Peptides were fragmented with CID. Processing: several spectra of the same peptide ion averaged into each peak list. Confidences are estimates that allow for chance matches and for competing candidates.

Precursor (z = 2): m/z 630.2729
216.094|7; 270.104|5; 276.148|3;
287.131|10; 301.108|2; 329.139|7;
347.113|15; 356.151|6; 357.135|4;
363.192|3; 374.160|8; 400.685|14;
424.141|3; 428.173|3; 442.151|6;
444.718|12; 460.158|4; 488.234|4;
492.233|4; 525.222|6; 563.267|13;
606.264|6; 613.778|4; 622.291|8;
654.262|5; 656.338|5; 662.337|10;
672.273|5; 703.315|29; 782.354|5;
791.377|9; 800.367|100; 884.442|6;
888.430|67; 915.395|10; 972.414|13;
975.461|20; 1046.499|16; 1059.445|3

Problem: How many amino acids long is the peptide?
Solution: A total of 13 residues.

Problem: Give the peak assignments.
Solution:
- y2, 276.148
- y6, 606.264
- y7, 703.315
- y8, 800.367
- y8(2+), 400.685
- y9, 915.395
- y10, 972.414
- y11, 1059.445
- b5, 460.158
- b7, 654.262
- y8-H2O, 782.354
- b3-H2O, 270.104
- b5-H2O, 442.151
- GSA internal, 216.094
- SSGD internal, 347.113
- SGDP internal, 357.135
- PGSAD internal, 428.173
- PPGSAD internal, 525.222

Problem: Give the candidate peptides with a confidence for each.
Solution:
  (ac)-ASSGDPPGSADEK: almost certain, 99%

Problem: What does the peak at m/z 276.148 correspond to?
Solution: Identity of m/z 276.148: y2 - the last 2 residues (EK), charge 1+.

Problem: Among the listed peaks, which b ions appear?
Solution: b5 and b7.

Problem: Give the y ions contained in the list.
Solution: y2, y6, y7, y8, y9, y10 and y11.

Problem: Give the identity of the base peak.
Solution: The peak at m/z 800.367 is the ion y8, which here means the last 8 residues (PPGSADEK), charge 1+.